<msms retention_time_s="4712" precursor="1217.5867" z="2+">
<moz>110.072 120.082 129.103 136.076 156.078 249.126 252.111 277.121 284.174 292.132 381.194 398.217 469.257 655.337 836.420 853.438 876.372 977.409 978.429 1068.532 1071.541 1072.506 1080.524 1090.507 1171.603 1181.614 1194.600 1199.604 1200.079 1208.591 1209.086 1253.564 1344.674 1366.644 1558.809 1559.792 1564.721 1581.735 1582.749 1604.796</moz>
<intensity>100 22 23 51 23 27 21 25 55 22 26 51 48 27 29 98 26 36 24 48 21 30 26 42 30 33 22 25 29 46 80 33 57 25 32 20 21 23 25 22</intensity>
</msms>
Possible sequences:
1. EFYQGNHTIYLSQPTWANHK - confident
Modifications: none
Precursor error: +3.6 ppm
Intensity explained: 83%
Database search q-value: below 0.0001
Protein match: Aspartate aminotransferase (AAT21, Q59N40)
Protein positions: 119-138
Taxon: Candida albicans
Measured neutral mass: 2433.159 Da
Stretches of unproven order: E1-F2, Y3-H7, S12-Q13, P14-T15, H19-K20
Interpreted peaks: imm(H) at 110.072 | imm(F) at 120.082 | y1-H2O at 129.103 | imm(Y) at 136.076 | a2 at 249.126 | internal-NH at 252.111 | b2 at 277.121 | y2 at 284.174 | internal-YQ at 292.132 | y3-NH3 at 381.194 | y3 at 398.217 | y4 at 469.257 | y5 at 655.337 | y7-NH3 at 836.420 | y7 at 853.438 | b7 at 876.372 | b8 at 977.409 | y9 at 1068.532 | b9-H2O at 1072.506 | b9 at 1090.507 | y10 at 1181.614 | p-H2O^2 at 1208.591 | p-NH3^2 at 1209.086 | b10 at 1253.564 | y11 at 1344.674 | b11 at 1366.644 | y13 at 1558.809 | b13-NH3 at 1564.721 | b13 at 1581.735 | b13 M+1 at 1582.749

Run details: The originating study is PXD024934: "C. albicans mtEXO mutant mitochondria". The analysed material came from Candida albicans. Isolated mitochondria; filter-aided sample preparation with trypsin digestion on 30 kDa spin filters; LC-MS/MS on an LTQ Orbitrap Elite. The sample: material: isolated mitochondria; extract: FASP trypsin digest. Proteins were digested with trypsin. Instrument: LTQ Orbitrap Elite, HCD.